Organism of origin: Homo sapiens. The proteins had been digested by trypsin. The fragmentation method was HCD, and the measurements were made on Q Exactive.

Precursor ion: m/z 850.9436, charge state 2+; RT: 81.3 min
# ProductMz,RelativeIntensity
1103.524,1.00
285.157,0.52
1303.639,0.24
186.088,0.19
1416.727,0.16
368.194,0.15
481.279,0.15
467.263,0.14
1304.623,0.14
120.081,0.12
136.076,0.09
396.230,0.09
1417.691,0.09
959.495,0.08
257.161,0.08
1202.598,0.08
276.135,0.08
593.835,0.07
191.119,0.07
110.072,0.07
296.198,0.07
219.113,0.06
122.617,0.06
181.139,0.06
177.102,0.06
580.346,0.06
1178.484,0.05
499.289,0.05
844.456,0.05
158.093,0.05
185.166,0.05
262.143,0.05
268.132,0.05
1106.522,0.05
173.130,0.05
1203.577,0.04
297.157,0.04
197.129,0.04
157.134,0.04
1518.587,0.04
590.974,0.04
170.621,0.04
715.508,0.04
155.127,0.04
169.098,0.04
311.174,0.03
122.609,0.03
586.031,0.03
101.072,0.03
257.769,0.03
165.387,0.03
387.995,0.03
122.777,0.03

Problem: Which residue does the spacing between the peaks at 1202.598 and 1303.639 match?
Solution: The gap equals 101.041 and corresponds to threonine (T), which has a residue mass of 101.048.

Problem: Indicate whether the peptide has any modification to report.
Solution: Yes, it carries a heavy SILAC label on R15.

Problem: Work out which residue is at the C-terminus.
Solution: R = arginine.

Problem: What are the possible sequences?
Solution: NAVITVPAYFNDSQR(+6) (confidence 99%)

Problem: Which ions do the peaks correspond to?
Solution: 181.139 -> y1, 396.230 -> y3, 1103.524 -> y9, 1202.598 -> y10, 1303.639 -> y11, 1416.727 -> y12, 186.088 -> b2, 285.157 -> b3, 499.289 -> b5, 268.132 -> b3-NH3, 481.279 -> b5-H2O, 580.346 -> b6-H2O, 158.093 -> a2, 257.161 -> a3, 169.098 -> PA internal, 197.129 -> VP internal, 101.072 -> imm Q, 120.081 -> imm F, 136.076 -> imm Y